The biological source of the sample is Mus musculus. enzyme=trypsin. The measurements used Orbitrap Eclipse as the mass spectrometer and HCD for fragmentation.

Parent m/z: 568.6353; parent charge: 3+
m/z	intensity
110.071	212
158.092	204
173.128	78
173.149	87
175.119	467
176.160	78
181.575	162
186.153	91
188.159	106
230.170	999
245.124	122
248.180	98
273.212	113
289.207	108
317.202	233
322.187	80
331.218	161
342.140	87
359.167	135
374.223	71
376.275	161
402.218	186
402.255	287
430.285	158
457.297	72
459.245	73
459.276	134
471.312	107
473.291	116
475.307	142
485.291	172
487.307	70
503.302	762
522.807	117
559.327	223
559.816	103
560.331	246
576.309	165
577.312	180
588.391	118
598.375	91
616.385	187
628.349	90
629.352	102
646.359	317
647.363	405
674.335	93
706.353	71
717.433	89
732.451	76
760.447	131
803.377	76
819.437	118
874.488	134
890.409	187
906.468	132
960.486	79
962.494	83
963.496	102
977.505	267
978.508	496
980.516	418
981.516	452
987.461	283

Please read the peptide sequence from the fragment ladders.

The 3+ precursor ion, m/z 568.6353, has neutral mass 1702.884 Da.

From the C-terminus, the y series, with water plus one proton (19.018) as its origin:
y1 175.119: +156.101 = R
y2 322.187: +147.068 = F
y3 459.245: +137.058 = H
y5 674.335: +215.090 = a gap that fits N + T, or Q + S (order open)
y6 803.377: +129.042 = E
y7 890.409: +87.032 = S
y8 987.461: +97.052 = P
Gap between the last y ion and the whole peptide (MH+): 716.43 = an unread stretch

The b series goes from the N-terminus, and its starting value is a proton (1.007):
b1 331.218: +330.211 = T with the terminal +229.16
b2 402.255: +71.037 = A
b3 503.302: +101.047 = T
b4 616.385: +113.083 = L/I
b5 717.433: +101.048 = T

These steps get as far as [TMT6plex]-TATLTPSE{215.090}HFR, leaving the gaps open. L is written for L/I.

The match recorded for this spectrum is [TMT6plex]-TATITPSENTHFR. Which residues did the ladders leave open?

215.090: NT, 215.091 by calculation
Its calculated mass is 1702.884 Da, and the precursor gives 1702.884.

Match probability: 99%
Marked peaks: 175.119: y1, 322.187: y2, 459.245: y3, 674.335: y5, 803.377: y6, 890.409: y7, 987.461: y8, 331.218: b1, 402.255: b2, 503.302: b3, 616.385: b4, 717.433: b5, 158.092: y1-NH3, 485.291: b3-H2O, 598.375: b4-H2O, 475.307: a3, 588.391: a4, 110.071: Imm-H, 230.170: intact tag